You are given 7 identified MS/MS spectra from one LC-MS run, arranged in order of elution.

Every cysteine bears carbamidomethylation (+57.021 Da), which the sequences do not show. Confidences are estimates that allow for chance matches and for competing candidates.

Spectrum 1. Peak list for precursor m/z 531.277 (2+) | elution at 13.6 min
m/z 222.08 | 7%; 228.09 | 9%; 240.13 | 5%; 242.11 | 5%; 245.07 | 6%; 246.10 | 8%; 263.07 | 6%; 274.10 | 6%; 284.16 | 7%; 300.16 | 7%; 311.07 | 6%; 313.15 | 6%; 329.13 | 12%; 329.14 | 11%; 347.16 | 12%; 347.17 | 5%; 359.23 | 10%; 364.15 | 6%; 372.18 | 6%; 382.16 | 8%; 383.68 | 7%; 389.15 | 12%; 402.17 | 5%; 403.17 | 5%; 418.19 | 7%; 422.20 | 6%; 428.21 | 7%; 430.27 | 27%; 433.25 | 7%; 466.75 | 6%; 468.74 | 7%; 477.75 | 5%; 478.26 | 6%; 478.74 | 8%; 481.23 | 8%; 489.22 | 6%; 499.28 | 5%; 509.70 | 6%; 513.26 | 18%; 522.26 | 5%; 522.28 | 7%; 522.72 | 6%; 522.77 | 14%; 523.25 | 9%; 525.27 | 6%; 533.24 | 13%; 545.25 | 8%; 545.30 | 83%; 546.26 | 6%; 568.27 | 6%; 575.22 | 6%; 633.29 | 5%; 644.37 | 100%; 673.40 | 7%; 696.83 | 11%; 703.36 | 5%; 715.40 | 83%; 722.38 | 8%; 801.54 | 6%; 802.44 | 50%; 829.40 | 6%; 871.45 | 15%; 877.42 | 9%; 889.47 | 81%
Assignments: 644.37 -> y6; 545.30 -> y5; 715.40 -> y7; 889.47 -> y9; 802.44 -> y8; 430.27 -> y4; 871.45 -> y9-H2O; 522.77 -> precursor-NH3++; 329.14 -> b4-H2O; 359.23 -> y3; 246.10 -> int SSA; 522.28 -> precursor-H2O++; 418.19 -> b5; 242.11 -> b3-H2O
Sequences that fit:
#1 ATSSAVDAIAR (prob. 0.99)
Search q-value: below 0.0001
Order taken from the database: A1-T2, I9-R11

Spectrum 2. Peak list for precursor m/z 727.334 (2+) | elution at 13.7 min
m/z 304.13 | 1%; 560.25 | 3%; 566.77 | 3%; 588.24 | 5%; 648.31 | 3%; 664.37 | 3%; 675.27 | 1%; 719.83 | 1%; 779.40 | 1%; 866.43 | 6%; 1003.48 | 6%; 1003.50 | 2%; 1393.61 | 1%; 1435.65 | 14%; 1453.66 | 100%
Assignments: 1453.66 -> precursor; 866.43 -> y7; 588.24 -> b5; 664.37 -> y5; 560.25 -> a5; 648.31 -> y10++; 566.77 -> y9++; 1003.50 -> y8; 779.40 -> y6; 304.13 -> b3-H2O; 675.27 -> b6
Sequences that fit:
#1 GTYEHSDTFIQR (prob. 0.99)
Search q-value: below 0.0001
Order taken from the database: G1-T2, T8-R12

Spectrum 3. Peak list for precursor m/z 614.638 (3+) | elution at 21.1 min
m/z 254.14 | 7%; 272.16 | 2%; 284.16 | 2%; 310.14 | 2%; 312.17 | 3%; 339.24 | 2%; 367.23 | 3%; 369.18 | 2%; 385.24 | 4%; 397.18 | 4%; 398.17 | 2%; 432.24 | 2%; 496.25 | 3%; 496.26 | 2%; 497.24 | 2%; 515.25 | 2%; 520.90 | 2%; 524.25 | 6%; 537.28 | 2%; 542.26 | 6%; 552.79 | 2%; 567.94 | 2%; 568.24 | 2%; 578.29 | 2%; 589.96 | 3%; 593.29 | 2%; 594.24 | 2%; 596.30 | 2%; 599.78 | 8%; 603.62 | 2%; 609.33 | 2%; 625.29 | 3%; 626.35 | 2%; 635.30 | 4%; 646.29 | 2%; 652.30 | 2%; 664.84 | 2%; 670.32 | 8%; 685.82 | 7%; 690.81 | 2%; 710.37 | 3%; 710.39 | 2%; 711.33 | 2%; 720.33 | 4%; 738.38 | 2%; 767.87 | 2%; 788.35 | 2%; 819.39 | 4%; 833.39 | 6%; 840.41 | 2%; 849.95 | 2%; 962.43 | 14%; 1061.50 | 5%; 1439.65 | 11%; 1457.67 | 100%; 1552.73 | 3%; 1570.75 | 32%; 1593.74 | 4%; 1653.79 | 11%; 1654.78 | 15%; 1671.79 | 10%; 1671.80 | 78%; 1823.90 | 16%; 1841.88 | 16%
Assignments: 1457.67 -> y12; 1671.80 -> y14; 1570.75 -> y13; 1654.78 -> y14-NH3; 962.43 -> y7; 1439.65 -> y12-H2O; 1653.79 -> y14-H2O; 599.78 -> y9++; 670.32 -> y5; 685.82 -> y11++; 254.14 -> b3-H2O; 833.39 -> y6; 542.26 -> y4; 524.25 -> y4-H2O; 1061.50 -> y8; 397.18 -> int STAH; 635.30 -> y10++; 720.33 -> y12-H2O++; 385.24 -> b4; 367.23 -> b4-H2O; 312.17 -> y2; 1552.73 -> y13-H2O; 496.26 -> b10-H2O++; 272.16 -> b3; 626.35 -> b7-H2O; 652.30 -> y5-H2O
Sequences that fit:
#1 GITISTAHVEYQTEHR (prob. 0.99)
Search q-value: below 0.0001
Order taken from the database: G1-I2, T13-E14, H15-R16

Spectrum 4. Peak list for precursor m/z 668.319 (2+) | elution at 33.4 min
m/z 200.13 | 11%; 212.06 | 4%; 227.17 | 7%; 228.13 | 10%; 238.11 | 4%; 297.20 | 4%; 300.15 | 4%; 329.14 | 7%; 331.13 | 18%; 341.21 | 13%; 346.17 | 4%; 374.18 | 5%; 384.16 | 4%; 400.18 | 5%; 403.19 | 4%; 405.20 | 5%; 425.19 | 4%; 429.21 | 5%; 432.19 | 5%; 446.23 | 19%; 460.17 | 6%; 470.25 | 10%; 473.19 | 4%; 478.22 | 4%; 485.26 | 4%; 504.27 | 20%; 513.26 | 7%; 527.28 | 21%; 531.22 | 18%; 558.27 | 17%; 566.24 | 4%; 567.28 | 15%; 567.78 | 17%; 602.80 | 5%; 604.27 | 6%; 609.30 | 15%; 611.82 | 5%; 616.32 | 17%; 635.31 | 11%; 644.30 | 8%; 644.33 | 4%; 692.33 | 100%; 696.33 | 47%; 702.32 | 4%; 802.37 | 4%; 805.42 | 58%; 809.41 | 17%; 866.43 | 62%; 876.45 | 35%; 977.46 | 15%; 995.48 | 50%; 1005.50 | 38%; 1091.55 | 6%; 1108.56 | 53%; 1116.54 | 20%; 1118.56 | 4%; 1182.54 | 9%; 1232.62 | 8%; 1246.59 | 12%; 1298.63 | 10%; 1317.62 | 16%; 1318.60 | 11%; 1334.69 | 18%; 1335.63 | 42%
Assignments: 692.33 -> y6; 805.42 -> y7; 1335.63 -> precursor; 1005.50 -> y9; 876.45 -> y8; 504.27 -> y4; 1116.54 -> y10-NH3; 531.22 -> b5; 331.13 -> b3; 558.27 -> y10-H2O++; 567.78 -> y10++ 13C; 567.28 -> y10++; 635.31 -> y5; 644.30 -> b6; 460.17 -> b4; 405.20 -> y3; 602.80 -> y11++; 432.19 -> a4; 400.18 -> int AQEA
Sequences that fit:
#1 MAQEALGMVETR (prob. 0.99)
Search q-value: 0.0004
Order taken from the database: E10-R12

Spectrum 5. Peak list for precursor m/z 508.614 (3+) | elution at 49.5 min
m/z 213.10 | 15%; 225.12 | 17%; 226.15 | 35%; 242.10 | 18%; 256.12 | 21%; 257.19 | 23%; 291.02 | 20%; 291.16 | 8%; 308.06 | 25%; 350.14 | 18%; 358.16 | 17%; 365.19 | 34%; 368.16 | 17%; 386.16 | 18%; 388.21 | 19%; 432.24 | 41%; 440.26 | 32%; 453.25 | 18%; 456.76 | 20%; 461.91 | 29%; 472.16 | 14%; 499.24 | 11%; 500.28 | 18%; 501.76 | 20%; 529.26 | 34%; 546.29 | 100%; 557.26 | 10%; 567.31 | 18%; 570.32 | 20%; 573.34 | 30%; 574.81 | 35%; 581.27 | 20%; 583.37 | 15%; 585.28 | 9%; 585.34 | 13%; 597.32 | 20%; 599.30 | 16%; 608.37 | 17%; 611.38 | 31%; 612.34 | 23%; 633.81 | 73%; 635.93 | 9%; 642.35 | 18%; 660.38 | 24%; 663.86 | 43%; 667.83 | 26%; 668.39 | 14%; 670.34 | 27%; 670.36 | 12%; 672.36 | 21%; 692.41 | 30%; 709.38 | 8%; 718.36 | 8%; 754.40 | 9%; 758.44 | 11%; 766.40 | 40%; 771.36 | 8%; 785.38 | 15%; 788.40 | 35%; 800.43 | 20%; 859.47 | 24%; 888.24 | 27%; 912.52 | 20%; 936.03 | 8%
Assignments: 546.29 -> y5; 766.40 -> b8; 529.26 -> y5-NH3; 612.34 -> b6; 912.52 -> y9; 456.76 -> y9++; 642.35 -> y6-NH3; 386.16 -> int AGEQ; 670.36 -> y13++; 499.24 -> b5; 758.44 -> y7; 709.38 -> b7
Sequences that fit:
#1 IAGEQLPGVINVSAR (prob. 0.90)
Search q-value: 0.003
Order taken from the database: I1-A2, G3-Q5, V9-I10, N11-R15

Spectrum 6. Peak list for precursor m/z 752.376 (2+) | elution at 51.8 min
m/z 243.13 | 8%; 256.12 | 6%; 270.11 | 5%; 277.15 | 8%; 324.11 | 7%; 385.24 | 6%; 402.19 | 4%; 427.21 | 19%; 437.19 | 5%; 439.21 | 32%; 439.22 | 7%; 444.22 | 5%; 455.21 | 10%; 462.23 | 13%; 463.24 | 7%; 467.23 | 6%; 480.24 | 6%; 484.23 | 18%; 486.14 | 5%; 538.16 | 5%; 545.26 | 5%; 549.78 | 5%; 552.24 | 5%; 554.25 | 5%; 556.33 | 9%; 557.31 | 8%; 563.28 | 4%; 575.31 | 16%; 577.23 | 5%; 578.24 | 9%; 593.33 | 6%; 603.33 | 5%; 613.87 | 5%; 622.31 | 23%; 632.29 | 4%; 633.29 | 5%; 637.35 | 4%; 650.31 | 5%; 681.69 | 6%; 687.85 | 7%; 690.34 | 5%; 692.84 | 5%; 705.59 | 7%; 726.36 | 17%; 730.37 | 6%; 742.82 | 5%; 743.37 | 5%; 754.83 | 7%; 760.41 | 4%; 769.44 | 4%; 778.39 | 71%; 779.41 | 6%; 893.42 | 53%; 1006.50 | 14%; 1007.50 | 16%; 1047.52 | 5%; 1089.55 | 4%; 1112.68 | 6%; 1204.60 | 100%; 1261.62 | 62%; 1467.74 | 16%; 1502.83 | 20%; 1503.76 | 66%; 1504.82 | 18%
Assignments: 1204.60 -> y10; 778.39 -> y6; 1261.62 -> y11; 893.42 -> y7; 439.21 -> y3; 622.31 -> y11-H2O++; 427.21 -> int PTLD; 726.36 -> b7; 1007.50 -> y8 13C; 1006.50 -> y8; 455.21 -> int LDPE; 243.13 -> b2; 687.85 -> y12++; 480.24 -> b5-H2O; 593.33 -> b6-H2O; 256.12 -> int GPT; 743.37 -> precursor-H2O++; 1047.52 -> b10-H2O; 1089.55 -> y9-H2O; 632.29 -> int PEIYE
Sequences that fit:
#1 ELGPTLDPEIYEK (prob. 0.99)
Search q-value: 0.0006
Order taken from the database: P4-T5, P8-I10, Y11-K13

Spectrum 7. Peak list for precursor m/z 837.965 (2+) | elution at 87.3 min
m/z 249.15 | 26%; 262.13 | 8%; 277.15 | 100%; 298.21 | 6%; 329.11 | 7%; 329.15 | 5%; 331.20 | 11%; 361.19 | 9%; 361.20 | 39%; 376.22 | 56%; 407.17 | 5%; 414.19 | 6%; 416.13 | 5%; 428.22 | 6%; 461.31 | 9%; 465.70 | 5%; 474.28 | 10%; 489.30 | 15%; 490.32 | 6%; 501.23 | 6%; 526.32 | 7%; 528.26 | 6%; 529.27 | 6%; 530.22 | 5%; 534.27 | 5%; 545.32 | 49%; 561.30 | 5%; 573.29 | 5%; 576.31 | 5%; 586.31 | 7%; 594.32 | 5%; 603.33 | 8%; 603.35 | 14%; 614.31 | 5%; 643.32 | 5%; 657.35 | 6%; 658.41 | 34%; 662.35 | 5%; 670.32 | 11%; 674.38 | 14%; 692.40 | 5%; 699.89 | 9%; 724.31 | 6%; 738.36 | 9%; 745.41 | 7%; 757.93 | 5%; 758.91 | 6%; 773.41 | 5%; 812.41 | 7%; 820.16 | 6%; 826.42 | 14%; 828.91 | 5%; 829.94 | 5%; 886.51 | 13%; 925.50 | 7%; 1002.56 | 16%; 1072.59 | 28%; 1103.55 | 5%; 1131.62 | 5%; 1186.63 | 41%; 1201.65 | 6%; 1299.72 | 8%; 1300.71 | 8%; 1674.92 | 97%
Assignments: 277.15 -> b2; 1674.92 -> precursor; 376.22 -> b3; 545.32 -> y5; 1186.63 -> y11; 361.20 -> y3; 658.41 -> y6; 1072.59 -> y10; 249.15 -> a2; 489.30 -> b4; 603.35 -> b5; 674.38 -> b6; 886.51 -> y8; 474.28 -> y4; 461.31 -> a4; 699.89 -> y13++; 262.13 -> y2; 1299.72 -> y12; 1300.71 -> y12 13C; 586.31 -> b5-NH3; 657.35 -> b6-NH3; 1201.65 -> b11; 416.13 -> int NADD
Sequences that fit:
#1 YLVINADDIIAIVKD (prob. 0.99)
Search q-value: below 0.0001
Order taken from the database: Y1-L2, D8-I9, K14-D15

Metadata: Digestion enzyme: trypsin.